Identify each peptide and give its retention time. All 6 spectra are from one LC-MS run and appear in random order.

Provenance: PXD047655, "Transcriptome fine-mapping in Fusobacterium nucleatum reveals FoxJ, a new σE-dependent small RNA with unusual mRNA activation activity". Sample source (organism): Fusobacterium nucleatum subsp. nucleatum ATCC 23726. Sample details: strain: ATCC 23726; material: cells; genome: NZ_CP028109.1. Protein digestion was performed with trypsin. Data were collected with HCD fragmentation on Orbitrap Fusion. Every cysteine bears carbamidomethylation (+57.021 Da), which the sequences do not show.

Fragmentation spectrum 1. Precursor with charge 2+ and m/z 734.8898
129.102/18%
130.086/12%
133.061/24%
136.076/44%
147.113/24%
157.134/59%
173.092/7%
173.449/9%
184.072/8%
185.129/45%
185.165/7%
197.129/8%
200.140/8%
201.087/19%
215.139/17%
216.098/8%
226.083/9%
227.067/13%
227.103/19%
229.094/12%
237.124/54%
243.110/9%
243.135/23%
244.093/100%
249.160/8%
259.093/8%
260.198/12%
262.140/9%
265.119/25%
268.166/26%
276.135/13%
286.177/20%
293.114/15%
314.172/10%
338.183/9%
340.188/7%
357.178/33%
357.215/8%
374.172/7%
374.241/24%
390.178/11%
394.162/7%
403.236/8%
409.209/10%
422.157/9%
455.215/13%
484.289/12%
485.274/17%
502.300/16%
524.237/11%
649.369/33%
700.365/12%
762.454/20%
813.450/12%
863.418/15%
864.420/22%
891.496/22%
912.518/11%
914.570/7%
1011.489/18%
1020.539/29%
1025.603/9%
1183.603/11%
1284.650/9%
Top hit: ALTYEELFQNIK, confident, 99%
Annotation:
129.102/18% "y1-H2O"
130.086/12% "y1-NH3"
133.061/24% "unassigned"
136.076/44% "immonium Y"
147.113/24% "y1"
157.134/59% "a2"
173.092/7% "unassigned"
173.449/9% "unassigned"
184.072/8% "unassigned"
185.129/45% "b2"
185.165/7% "unassigned"
197.129/8% "unassigned"
200.140/8% "unassigned"
201.087/19% "unassigned"
215.139/17% "unassigned"
216.098/8% "unassigned"
226.083/9% "unassigned"
227.067/13% "unassigned"
227.103/19% "unassigned"
229.094/12% "unassigned"
237.124/54% "unassigned"
243.110/9% "unassigned"
243.135/23% "unassigned"
244.093/100% "unassigned"
249.160/8% "unassigned"
259.093/8% "unassigned"
260.198/12% "y2"
262.140/9% "unassigned"
265.119/25% "unassigned"
268.166/26% "b3-H2O"
276.135/13% "unassigned"
286.177/20% "b3"
293.114/15% "unassigned"
314.172/10% "unassigned"
338.183/9% "unassigned"
340.188/7% "unassigned"
357.178/33% "unassigned"
357.215/8% "y3-NH3"
374.172/7% "unassigned"
374.241/24% "y3"
390.178/11% "int. FQN"
394.162/7% "int. TYE"
403.236/8% "unassigned"
409.209/10% "unassigned"
422.157/9% "int. YEE"
455.215/13% "unassigned"
484.289/12% "y4-H2O"
485.274/17% "y4-NH3"
502.300/16% "y4"
524.237/11% "unassigned"
649.369/33% "y5"
700.365/12% "unassigned"
762.454/20% "y6"
813.450/12% "unassigned"
863.418/15% "unassigned"
864.420/22% "unassigned"
891.496/22% "y7"
912.518/11% "unassigned"
914.570/7% "unassigned"
1011.489/18% "unassigned"
1020.539/29% "y8"
1025.603/9% "unassigned"
1183.603/11% "y9"
1284.650/9% "y10"
Retention time: 108.2 min

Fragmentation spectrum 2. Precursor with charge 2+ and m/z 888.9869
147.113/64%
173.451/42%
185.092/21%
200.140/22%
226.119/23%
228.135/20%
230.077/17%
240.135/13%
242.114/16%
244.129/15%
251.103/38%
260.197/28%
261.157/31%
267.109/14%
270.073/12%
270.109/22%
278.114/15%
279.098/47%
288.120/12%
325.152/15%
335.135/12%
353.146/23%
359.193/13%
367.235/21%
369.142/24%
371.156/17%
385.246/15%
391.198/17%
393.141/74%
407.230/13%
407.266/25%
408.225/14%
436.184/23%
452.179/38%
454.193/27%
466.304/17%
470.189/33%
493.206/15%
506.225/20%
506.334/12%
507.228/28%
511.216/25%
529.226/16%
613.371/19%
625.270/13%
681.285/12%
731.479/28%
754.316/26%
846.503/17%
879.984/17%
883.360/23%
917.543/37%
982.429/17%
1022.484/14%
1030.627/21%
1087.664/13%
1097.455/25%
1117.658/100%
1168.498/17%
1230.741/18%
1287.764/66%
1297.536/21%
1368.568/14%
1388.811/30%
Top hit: EGTTTGISIADRLTTIK, confident, 99%
Annotation:
147.113/64% "y1"
173.451/42% "unassigned"
185.092/21% "unassigned"
200.140/22% "unassigned"
226.119/23% "unassigned"
228.135/20% "unassigned"
230.077/17% "unassigned"
240.135/13% "unassigned"
242.114/16% "unassigned"
244.129/15% "unassigned"
251.103/38% "unassigned"
260.197/28% "y2"
261.157/31% "unassigned"
267.109/14% "unassigned"
270.073/12% "unassigned"
270.109/22% "b3-H2O"
278.114/15% "unassigned"
279.098/47% "unassigned"
288.120/12% "b3"
325.152/15% "unassigned"
335.135/12% "unassigned"
353.146/23% "unassigned"
359.193/13% "int. TGIS"
367.235/21% "unassigned"
369.142/24% "unassigned"
371.156/17% "b4-H2O"
385.246/15% "int. ISIA"
391.198/17% "unassigned"
393.141/74% "unassigned"
407.230/13% "unassigned"
407.266/25% "unassigned"
408.225/14% "unassigned"
436.184/23% "unassigned"
452.179/38% "unassigned"
454.193/27% "unassigned"
466.304/17% "unassigned"
470.189/33% "unassigned"
493.206/15% "unassigned"
506.225/20% "unassigned"
506.334/12% "unassigned"
507.228/28% "unassigned"
511.216/25% "unassigned"
529.226/16% "b6-H2O"
613.371/19% "unassigned"
625.270/13% "unassigned"
681.285/12% "unassigned"
731.479/28% "y6"
754.316/26% "unassigned"
846.503/17% "y7"
879.984/17% "precursor-H2O^2"
883.360/23% "unassigned"
917.543/37% "y8"
982.429/17% "unassigned"
1022.484/14% "unassigned"
1030.627/21% "y9"
1087.664/13% "unassigned"
1097.455/25% "unassigned"
1117.658/100% "y10"
1168.498/17% "unassigned"
1230.741/18% "y11"
1287.764/66% "y12"
1297.536/21% "unassigned"
1368.568/14% "unassigned"
1388.811/30% "y13"
Retention time: 85.1 min

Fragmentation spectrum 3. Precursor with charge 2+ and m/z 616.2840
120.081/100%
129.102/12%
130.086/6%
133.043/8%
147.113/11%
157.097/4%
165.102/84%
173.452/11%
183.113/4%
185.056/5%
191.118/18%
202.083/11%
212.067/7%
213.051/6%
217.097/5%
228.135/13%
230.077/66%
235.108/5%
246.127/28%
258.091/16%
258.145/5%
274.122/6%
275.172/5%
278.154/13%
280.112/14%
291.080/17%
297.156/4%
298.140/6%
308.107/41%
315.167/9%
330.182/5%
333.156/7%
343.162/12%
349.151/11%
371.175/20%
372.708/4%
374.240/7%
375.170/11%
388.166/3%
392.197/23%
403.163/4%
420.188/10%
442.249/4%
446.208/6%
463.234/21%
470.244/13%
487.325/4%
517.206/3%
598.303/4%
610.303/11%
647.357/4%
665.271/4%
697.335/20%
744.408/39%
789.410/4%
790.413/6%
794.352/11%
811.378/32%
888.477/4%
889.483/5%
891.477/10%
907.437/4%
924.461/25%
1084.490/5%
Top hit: FCINSFANMK, confident, 99%
Annotation:
120.081/100% "immonium F"
129.102/12% "y1-H2O"
130.086/6% "y1-NH3"
133.043/8% "immonium C(cam)"
147.113/11% "y1"
157.097/4% "unassigned"
165.102/84% "unassigned"
173.452/11% "unassigned"
183.113/4% "unassigned"
185.056/5% "unassigned"
191.118/18% "unassigned"
202.083/11% "unassigned"
212.067/7% "unassigned"
213.051/6% "unassigned"
217.097/5% "unassigned"
228.135/13% "unassigned"
230.077/66% "unassigned"
235.108/5% "unassigned"
246.127/28% "unassigned"
258.091/16% "unassigned"
258.145/5% "unassigned"
274.122/6% "unassigned"
275.172/5% "unassigned"
278.154/13% "y2"
280.112/14% "a2"
291.080/17% "unassigned"
297.156/4% "int. INS-H2O"
298.140/6% "unassigned"
308.107/41% "b2"
315.167/9% "int. INS"
330.182/5% "unassigned"
333.156/7% "int. FAN"
343.162/12% "unassigned"
349.151/11% "int. NSF"
371.175/20% "unassigned"
372.708/4% "unassigned"
374.240/7% "unassigned"
375.170/11% "y3-NH3"
388.166/3% "int. CIN"
392.197/23% "y3"
403.163/4% "unassigned"
420.188/10% "int. NSFA"
442.249/4% "unassigned"
446.208/6% "y4-NH3"
463.234/21% "y4"
470.244/13% "unassigned"
487.325/4% "unassigned"
517.206/3% "unassigned"
598.303/4% "unassigned"
610.303/11% "y5"
647.357/4% "unassigned"
665.271/4% "unassigned"
697.335/20% "y6"
744.408/39% "unassigned"
789.410/4% "unassigned"
790.413/6% "unassigned"
794.352/11% "y7-NH3"
811.378/32% "y7"
888.477/4% "unassigned"
889.483/5% "unassigned"
891.477/10% "unassigned"
907.437/4% "y8-NH3"
924.461/25% "y8"
1084.490/5% "y9"
Retention time: 87.9 min

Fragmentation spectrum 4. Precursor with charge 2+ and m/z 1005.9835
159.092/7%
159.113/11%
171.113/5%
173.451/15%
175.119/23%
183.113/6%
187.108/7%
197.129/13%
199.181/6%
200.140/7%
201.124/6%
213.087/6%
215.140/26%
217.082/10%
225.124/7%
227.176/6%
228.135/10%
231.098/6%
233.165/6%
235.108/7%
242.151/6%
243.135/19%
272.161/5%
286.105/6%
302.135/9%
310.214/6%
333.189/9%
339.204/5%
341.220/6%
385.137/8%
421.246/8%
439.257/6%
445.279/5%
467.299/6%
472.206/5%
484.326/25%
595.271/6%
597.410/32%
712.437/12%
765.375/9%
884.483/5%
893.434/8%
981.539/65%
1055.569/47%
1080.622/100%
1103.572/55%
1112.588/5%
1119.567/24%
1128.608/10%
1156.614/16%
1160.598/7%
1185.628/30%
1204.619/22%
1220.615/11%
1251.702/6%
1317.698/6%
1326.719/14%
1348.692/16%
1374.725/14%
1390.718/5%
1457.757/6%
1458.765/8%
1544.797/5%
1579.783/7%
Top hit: SVDTSM(ox)GLTPLQGLMMGTR, confident, 99%
Annotation:
159.092/7% "unassigned"
159.113/11% "a2"
171.113/5% "unassigned"
173.451/15% "unassigned"
175.119/23% "y1"
183.113/6% "unassigned"
187.108/7% "b2"
197.129/13% "unassigned"
199.181/6% "unassigned"
200.140/7% "unassigned"
201.124/6% "unassigned"
213.087/6% "unassigned"
215.140/26% "unassigned"
217.082/10% "unassigned"
225.124/7% "unassigned"
227.176/6% "unassigned"
228.135/10% "unassigned"
231.098/6% "unassigned"
233.165/6% "unassigned"
235.108/7% "unassigned"
242.151/6% "unassigned"
243.135/19% "unassigned"
272.161/5% "int. GLT"
286.105/6% "unassigned"
302.135/9% "b3"
310.214/6% "unassigned"
333.189/9% "y3"
339.204/5% "int. PLQ"
341.220/6% "unassigned"
385.137/8% "unassigned"
421.246/8% "unassigned"
439.257/6% "unassigned"
445.279/5% "unassigned"
467.299/6% "unassigned"
472.206/5% "b5-H2O"
484.326/25% "unassigned"
595.271/6% "y5"
597.410/32% "unassigned"
712.437/12% "unassigned"
765.375/9% "y7"
884.483/5% "unassigned"
893.434/8% "y8"
981.539/65% "unassigned"
1055.569/47% "unassigned"
1080.622/100% "unassigned"
1103.572/55% "y10"
1112.588/5% "unassigned"
1119.567/24% "unassigned"
1128.608/10% "unassigned"
1156.614/16% "unassigned"
1160.598/7% "unassigned"
1185.628/30% "unassigned"
1204.619/22% "y11"
1220.615/11% "unassigned"
1251.702/6% "unassigned"
1317.698/6% "y12"
1326.719/14% "unassigned"
1348.692/16% "unassigned"
1374.725/14% "y13"
1390.718/5% "unassigned"
1457.757/6% "y14-CH4SO"
1458.765/8% "y14-CH4SO iso1"
1544.797/5% "y15-CH4SO"
1579.783/7% "unassigned"
Retention time: 112.4 min

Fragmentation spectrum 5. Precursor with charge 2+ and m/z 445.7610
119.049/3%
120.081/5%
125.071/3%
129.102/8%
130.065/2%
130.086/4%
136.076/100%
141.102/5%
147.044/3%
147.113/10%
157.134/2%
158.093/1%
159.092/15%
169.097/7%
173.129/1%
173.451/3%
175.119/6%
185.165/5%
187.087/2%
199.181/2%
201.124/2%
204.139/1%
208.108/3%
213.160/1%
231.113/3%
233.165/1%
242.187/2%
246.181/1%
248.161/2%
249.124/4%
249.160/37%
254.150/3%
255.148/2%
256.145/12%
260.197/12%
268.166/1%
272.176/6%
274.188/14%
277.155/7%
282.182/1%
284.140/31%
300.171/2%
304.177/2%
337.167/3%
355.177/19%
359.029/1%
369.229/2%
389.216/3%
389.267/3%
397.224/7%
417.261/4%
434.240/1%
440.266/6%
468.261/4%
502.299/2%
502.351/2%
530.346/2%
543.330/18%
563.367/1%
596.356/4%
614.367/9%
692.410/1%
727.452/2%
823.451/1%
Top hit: YLAPWIK, confident, 98%
Annotation:
119.049/3% "unassigned"
120.081/5% "unassigned"
125.071/3% "unassigned"
129.102/8% "y1-H2O"
130.065/2% "unassigned"
130.086/4% "y1-NH3"
136.076/100% "immonium Y"
141.102/5% "int. AP-CO"
147.044/3% "unassigned"
147.113/10% "y1"
157.134/2% "unassigned"
158.093/1% "unassigned"
159.092/15% "immonium W"
169.097/7% "int. AP"
173.129/1% "unassigned"
173.451/3% "unassigned"
175.119/6% "unassigned"
185.165/5% "unassigned"
187.087/2% "unassigned"
199.181/2% "unassigned"
201.124/2% "unassigned"
204.139/1% "unassigned"
208.108/3% "unassigned"
213.160/1% "unassigned"
231.113/3% "unassigned"
233.165/1% "unassigned"
242.187/2% "y2-H2O"
246.181/1% "unassigned"
248.161/2% "unassigned"
249.124/4% "unassigned"
249.160/37% "a2"
254.150/3% "unassigned"
255.148/2% "unassigned"
256.145/12% "int. PW-CO"
260.197/12% "y2"
268.166/1% "unassigned"
272.176/6% "int. WI-CO"
274.188/14% "unassigned"
277.155/7% "b2"
282.182/1% "int. LAP"
284.140/31% "int. PW"
300.171/2% "int. WI"
304.177/2% "unassigned"
337.167/3% "unassigned"
355.177/19% "int. APW"
359.029/1% "unassigned"
369.229/2% "unassigned"
389.216/3% "unassigned"
389.267/3% "unassigned"
397.224/7% "int. PWI"
417.261/4% "unassigned"
434.240/1% "unassigned"
440.266/6% "unassigned"
468.261/4% "int. LAPW"
502.299/2% "unassigned"
502.351/2% "unassigned"
530.346/2% "unassigned"
543.330/18% "y4"
563.367/1% "unassigned"
596.356/4% "unassigned"
614.367/9% "y5"
692.410/1% "unassigned"
727.452/2% "y6"
823.451/1% "unassigned"
Retention time: 86.1 min

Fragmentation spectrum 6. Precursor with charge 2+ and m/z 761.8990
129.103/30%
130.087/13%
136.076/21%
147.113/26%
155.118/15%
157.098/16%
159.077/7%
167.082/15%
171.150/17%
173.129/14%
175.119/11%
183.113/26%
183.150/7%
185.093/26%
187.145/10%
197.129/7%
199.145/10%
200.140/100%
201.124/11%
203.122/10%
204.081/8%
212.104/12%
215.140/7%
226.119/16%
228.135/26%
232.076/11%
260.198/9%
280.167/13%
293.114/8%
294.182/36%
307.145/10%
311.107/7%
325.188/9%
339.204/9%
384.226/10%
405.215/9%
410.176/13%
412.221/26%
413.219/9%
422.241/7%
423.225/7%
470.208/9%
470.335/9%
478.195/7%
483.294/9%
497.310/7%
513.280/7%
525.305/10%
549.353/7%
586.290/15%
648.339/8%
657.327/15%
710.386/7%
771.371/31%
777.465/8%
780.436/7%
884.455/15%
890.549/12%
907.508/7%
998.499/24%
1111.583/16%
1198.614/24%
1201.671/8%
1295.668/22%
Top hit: NLPSLNINAYEFK, confident, 99%
Annotation:
129.103/30% "y1-H2O"
130.087/13% "y1-NH3"
136.076/21% "immonium Y"
147.113/26% "y1"
155.118/15% "unassigned"
157.098/16% "int. PS-CO"
159.077/7% "unassigned"
167.082/15% "int. PS-H2O"
171.150/17% "unassigned"
173.129/14% "int. SL-CO"
175.119/11% "unassigned"
183.113/26% "int. SL-H2O"
183.150/7% "unassigned"
185.093/26% "int. PS"
187.145/10% "unassigned"
197.129/7% "unassigned"
199.145/10% "unassigned"
200.140/100% "a2"
201.124/11% "int. SL"
203.122/10% "unassigned"
204.081/8% "unassigned"
212.104/12% "unassigned"
215.140/7% "unassigned"
226.119/16% "unassigned"
228.135/26% "b2"
232.076/11% "unassigned"
260.198/9% "unassigned"
280.167/13% "unassigned"
293.114/8% "int. YE"
294.182/36% "y2"
307.145/10% "unassigned"
311.107/7% "unassigned"
325.188/9% "b3"
339.204/9% "unassigned"
384.226/10% "a4"
405.215/9% "y3-H2O"
410.176/13% "unassigned"
412.221/26% "b4"
413.219/9% "int. NINA"
422.241/7% "unassigned"
423.225/7% "y3"
470.208/9% "unassigned"
470.335/9% "unassigned"
478.195/7% "int. NAYE"
483.294/9% "unassigned"
497.310/7% "a5"
513.280/7% "unassigned"
525.305/10% "b5"
549.353/7% "unassigned"
586.290/15% "y4"
648.339/8% "y11^2"
657.327/15% "y5"
710.386/7% "unassigned"
771.371/31% "y6"
777.465/8% "unassigned"
780.436/7% "unassigned"
884.455/15% "y7"
890.549/12% "unassigned"
907.508/7% "unassigned"
998.499/24% "y8"
1111.583/16% "y9"
1198.614/24% "y10"
1201.671/8% "unassigned"
1295.668/22% "y11"
Retention time: 100.8 min